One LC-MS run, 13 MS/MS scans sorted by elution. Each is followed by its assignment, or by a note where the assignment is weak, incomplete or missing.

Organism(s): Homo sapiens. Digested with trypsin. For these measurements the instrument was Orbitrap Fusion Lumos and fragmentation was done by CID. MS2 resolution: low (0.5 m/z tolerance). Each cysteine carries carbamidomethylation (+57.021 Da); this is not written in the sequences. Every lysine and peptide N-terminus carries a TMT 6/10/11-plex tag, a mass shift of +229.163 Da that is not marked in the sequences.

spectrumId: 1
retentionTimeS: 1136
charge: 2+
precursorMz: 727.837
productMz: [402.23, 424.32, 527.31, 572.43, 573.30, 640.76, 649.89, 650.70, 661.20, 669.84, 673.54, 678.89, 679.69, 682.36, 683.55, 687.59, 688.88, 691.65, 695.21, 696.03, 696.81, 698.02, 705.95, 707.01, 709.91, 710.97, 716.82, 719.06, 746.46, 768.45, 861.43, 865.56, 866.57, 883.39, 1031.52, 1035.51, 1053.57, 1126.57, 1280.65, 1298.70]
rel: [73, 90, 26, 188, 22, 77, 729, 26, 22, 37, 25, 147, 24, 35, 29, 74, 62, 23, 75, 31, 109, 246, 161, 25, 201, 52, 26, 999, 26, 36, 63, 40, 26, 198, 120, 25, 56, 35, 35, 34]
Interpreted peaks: 572.43 -> y6, 1031.52 -> y11, 424.32 -> b2, 768.45 -> b6, 883.39 -> b7, 1126.57 -> b10, 1280.65 -> b12, 865.56 -> b7-H2O, 719.06 -> parent-H2O^2, 573.30 -> y6 M+1, 866.57 -> b7-H2O M+1
Proposed peptide: GDTGGEDTAAPGR and a sodium ion in place of a proton (+21.982 Da), position not fixed by the fragments 40% or another sequence or form 60%

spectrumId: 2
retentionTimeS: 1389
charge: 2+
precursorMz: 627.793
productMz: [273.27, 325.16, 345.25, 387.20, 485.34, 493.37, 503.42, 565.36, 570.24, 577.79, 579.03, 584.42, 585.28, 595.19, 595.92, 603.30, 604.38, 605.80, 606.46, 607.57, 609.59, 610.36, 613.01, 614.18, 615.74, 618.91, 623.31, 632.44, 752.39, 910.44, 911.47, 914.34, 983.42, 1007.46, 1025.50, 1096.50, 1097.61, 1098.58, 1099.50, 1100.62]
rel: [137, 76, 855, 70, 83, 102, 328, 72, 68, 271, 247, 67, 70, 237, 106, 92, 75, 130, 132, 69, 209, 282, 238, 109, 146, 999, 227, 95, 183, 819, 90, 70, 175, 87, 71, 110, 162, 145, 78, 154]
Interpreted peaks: 503.42 -> y5, 632.44 -> y6, 910.44 -> y8, 345.25 -> b1, 623.31 -> b3, 752.39 -> b4, 983.42 -> b7, 485.34 -> y5-H2O, 595.19 -> a3, 618.91 -> parent-H2O^2, 911.47 -> y8 M+1
Proposed peptide: N[Deamidated]YDESGSPR 98%
PTMs: deamidation on N1

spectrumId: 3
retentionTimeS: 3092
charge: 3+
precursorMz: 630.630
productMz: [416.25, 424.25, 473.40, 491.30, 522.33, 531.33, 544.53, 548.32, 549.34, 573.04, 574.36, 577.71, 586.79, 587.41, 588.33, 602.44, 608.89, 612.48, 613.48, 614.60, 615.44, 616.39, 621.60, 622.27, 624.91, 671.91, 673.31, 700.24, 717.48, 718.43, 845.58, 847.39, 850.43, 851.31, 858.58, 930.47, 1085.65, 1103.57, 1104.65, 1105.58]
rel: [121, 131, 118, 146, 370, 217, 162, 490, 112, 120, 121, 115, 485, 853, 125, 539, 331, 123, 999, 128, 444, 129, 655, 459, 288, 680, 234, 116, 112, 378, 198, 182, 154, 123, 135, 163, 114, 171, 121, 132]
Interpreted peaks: 491.30 -> y4, 548.32 -> y5, 718.43 -> y7, 847.39 -> y8, 424.25 -> y8^2, 930.47 -> b9, 522.33 -> b10^2, 586.79 -> b11^2, 615.44 -> b12^2, 671.91 -> b13^2, 858.58 -> b17^2, 549.34 -> y5 M+1
Proposed peptide: GGGGGQDN[Deamidated]GLEGLGNDSR 85% or another sequence or form 15%
PTMs: deamidation on N8

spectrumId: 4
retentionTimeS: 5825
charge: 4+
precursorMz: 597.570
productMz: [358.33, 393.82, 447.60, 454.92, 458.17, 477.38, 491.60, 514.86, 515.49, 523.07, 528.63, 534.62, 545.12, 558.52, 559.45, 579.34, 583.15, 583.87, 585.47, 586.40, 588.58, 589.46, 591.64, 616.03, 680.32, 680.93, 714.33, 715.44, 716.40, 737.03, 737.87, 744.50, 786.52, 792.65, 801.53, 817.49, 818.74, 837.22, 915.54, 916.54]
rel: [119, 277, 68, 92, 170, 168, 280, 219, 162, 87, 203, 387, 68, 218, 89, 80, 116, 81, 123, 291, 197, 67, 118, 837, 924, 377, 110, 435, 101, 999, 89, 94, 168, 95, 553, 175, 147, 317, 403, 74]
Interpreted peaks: -
Proposed peptide: unidentified

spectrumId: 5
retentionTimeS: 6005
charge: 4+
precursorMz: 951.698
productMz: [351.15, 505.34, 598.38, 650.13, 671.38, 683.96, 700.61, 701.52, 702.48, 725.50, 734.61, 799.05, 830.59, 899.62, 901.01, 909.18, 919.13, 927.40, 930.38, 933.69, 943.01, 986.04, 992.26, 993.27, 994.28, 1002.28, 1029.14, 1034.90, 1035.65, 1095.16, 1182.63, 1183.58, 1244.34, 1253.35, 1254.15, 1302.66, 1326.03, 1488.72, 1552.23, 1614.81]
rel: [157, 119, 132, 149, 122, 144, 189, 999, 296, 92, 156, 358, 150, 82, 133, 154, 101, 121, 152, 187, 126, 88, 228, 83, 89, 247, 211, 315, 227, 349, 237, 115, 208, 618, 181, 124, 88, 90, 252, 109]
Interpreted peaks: 505.34 -> y2, 701.52 -> y4, 830.59 -> y5, 650.13 -> y9^2, 700.61 -> y10^2, 909.18 -> y13^2, 1002.28 -> y15^2, 1095.16 -> y17^2, 671.38 -> b5, 1182.63 -> b10, 1614.81 -> b14, 901.01 -> b16^2, 994.28 -> b18^2, 1253.35 -> b22^2, 1244.34 -> b22-H2O^2, 702.48 -> y4 M+1, 1183.58 -> b10 M+1
Proposed peptide: GPAESPDEGITTTEGEGECEQTPEELEPVEK at M+1 85% or another sequence or form 15%
PTMs: only the fixed ones

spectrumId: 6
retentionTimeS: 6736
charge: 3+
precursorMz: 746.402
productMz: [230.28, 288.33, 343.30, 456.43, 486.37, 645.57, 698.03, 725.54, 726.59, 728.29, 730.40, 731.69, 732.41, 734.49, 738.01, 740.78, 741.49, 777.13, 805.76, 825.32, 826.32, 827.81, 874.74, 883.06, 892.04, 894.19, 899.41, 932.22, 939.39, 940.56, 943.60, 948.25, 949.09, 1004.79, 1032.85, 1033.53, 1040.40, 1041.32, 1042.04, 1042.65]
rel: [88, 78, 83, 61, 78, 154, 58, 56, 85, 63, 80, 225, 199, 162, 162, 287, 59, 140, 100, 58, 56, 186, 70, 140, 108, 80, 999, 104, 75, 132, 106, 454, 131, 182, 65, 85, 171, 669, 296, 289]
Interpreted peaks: 732.41 -> y4, 728.29 -> y10^2, 777.13 -> y11^2, 827.81 -> y12^2, 948.25 -> y14^2, 343.30 -> b1, 456.43 -> b2, 874.74 -> b13^2, 740.78 -> parent-H2O^3
Proposed peptide: IIQTPGLWESENQNK with a sodium ion in place of a proton (+21.982 Da) (unlocalised) 90%

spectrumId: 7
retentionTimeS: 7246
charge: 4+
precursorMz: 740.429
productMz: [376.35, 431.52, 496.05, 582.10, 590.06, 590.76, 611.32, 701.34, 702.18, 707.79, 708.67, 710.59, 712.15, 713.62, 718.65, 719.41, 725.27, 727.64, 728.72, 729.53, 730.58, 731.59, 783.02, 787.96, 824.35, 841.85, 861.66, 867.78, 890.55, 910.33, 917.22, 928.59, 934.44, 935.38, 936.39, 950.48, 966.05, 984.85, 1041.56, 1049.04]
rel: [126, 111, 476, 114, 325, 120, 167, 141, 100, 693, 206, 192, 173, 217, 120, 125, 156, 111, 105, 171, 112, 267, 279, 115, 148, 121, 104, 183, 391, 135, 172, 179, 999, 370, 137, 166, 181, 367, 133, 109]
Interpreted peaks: -
Proposed peptide: unassigned

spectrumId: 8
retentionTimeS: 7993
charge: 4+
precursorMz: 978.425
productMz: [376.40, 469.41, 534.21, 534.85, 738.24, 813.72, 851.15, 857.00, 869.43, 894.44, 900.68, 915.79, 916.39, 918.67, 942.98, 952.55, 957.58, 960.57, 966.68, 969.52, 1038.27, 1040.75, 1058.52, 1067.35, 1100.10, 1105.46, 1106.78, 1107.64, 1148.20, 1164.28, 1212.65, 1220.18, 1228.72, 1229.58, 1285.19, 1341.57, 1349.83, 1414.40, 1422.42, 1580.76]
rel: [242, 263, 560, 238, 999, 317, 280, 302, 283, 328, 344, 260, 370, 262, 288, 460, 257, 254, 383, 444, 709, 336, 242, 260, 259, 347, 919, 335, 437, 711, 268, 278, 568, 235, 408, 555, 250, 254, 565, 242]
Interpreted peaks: 469.41 -> y3, 534.21 -> y8^2, 916.39 -> y14^2, 1038.27 -> y16^2, 1106.78 -> y17^2, 1164.28 -> y18^2, 1228.72 -> y19^2, 1285.19 -> y20^2, 857.00 -> y20^3, 1349.83 -> y21^2, 1414.40 -> y22^2, 1058.52 -> y25^3, 869.43 -> b5, 1212.65 -> b8, 1341.57 -> b9, 918.67 -> b13^2, 1040.75 -> b15^2, 1105.46 -> b16^2, 1422.42 -> b21^2, 1148.20 -> b26^3, 738.24 -> b4 or y17^3, 1067.35 -> y8 or b24^3
Proposed peptide: TYEDMTLEELEDHEDEFNEEDERAIEMYR at M+1 90%
PTMs: only the fixed ones

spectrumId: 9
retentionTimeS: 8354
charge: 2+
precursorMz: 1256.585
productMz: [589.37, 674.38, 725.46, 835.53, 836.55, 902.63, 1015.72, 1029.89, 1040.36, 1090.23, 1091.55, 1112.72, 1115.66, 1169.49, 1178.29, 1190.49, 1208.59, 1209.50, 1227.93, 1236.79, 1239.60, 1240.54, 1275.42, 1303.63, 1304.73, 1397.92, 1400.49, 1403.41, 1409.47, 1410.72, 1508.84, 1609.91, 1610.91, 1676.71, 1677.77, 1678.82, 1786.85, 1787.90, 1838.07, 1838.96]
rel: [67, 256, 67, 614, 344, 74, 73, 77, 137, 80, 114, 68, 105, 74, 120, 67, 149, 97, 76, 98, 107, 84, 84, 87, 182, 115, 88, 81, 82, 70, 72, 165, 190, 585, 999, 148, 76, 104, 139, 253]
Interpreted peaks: 725.46 -> y5, 1040.36 -> y8, 1208.59 -> y10, 1508.84 -> y12, 1676.71 -> y14, 589.37 -> b3, 835.53 -> b5, 1303.63 -> b9, 1400.49 -> b10, 1786.85 -> b14, 1190.49 -> y10-H2O, 836.55 -> b5 M+1, 1209.50 -> y10 M+1, 1787.90 -> b14 M+1
Proposed peptide: VFLMDPAWNPAAEDQCFDR at M+1 90%
PTMs: only the fixed ones

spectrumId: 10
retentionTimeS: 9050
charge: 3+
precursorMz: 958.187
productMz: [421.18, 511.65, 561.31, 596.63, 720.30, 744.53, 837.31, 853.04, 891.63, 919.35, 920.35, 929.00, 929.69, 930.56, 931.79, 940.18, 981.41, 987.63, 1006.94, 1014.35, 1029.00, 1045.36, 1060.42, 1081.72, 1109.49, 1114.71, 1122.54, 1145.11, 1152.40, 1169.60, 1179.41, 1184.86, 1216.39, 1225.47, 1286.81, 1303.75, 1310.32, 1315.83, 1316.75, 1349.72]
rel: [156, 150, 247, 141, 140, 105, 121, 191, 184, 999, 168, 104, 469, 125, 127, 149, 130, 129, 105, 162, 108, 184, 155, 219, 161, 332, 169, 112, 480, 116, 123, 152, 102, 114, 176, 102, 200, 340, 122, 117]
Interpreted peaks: 929.69 -> y4, 596.63 -> y6^2, 720.30 -> b10^2, 1303.75 -> y7-NH3, 930.56 -> y4 M+1
Proposed peptide: EQMCLMVADMLEYVPVKK at M+1 60% or another sequence or form 40%

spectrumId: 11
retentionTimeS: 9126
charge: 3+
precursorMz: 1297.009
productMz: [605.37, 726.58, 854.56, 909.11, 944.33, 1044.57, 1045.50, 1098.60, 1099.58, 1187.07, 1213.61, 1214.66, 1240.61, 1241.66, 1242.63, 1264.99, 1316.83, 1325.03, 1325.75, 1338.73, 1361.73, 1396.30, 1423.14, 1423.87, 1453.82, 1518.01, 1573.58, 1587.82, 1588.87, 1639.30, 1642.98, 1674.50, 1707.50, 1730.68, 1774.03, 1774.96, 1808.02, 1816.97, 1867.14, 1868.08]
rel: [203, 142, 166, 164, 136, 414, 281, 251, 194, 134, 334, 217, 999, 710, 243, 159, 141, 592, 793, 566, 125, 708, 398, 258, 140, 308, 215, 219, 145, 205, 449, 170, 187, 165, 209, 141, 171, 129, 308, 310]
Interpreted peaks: 605.37 -> y5, 1045.50 -> y9, 1241.66 -> y11, 1816.97 -> y14, 909.11 -> y14^2, 944.33 -> y15^2, 1187.07 -> y19^2, 1264.99 -> y21^2, 1338.73 -> y22^2, 1396.30 -> y23^2, 1453.82 -> y24^2, 1518.01 -> y25^2, 1639.30 -> y27^2, 1674.50 -> y28^2, 726.58 -> b5, 854.56 -> b6, 1098.60 -> b8, 1213.61 -> b9, 1587.82 -> b13, 1325.03 -> b20^2, 1423.14 -> b22^2, 1642.98 -> b26^2, 1707.50 -> b27^2, 1774.03 -> y30^2 or b14, 1099.58 -> b8 M+1, 1214.66 -> b9 M+1, 1242.63 -> y11 M+1, 1588.87 -> b13 M+1
Proposed peptide: LAQALQEDDFGVAWVEAFAKPVPQ[Deamidated]VDEAETR 45% or another sequence or form 55%

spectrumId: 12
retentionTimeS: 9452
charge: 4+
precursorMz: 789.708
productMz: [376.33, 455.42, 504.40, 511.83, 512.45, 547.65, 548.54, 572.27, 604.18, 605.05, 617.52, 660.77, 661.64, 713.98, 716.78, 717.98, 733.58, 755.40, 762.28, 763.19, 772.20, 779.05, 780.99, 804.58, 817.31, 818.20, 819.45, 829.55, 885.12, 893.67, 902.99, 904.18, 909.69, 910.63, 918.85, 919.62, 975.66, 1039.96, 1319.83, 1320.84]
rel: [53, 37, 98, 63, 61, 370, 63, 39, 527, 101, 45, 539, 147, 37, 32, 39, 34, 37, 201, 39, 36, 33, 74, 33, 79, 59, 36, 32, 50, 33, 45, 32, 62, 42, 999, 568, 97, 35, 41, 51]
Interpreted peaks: 376.33 -> y1, 504.40 -> y2, 617.52 -> y3, 762.28 -> y11^2, 918.85 -> y14^2, 909.69 -> b6, 547.65 -> b8^2, 604.18 -> b9^2, 1319.83 -> b10, 660.77 -> b10^2, 885.12 -> b15-H2O^2, 910.63 -> b6 M+1
Proposed peptide: ELVQPLLALLPDTPGPEPELWLQK at M+1 75% or ELVQPLLALLPDTPGPEPELWLQ[Deamidated]K 10% or another sequence or form 15%

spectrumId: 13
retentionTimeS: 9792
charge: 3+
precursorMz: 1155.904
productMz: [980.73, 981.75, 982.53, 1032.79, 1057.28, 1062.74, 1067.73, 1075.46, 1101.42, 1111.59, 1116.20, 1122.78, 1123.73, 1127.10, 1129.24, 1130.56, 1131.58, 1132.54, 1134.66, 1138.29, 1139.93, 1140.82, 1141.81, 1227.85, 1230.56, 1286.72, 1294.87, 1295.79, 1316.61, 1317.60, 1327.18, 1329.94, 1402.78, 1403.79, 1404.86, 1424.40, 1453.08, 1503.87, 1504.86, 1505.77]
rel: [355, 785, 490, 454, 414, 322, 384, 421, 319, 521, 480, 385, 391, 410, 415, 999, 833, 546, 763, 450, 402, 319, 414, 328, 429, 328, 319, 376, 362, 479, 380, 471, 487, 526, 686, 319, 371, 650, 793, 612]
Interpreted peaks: 1130.56 -> y9, 1316.61 -> y11, 1067.73 -> b8, 1402.78 -> b11, 1503.87 -> b12, 981.75 -> b16^2, 980.73 -> b7 or y16^2, 1131.58 -> y9 M+1, 1403.79 -> b11 M+1
Proposed peptide: APEVLLQSTYATPVDM[Oxidation]WSVGCIFAEMFR at M+2 60% or NKCCTLCNMSFTSAVVADSHYQGK 10% or another sequence or form 30%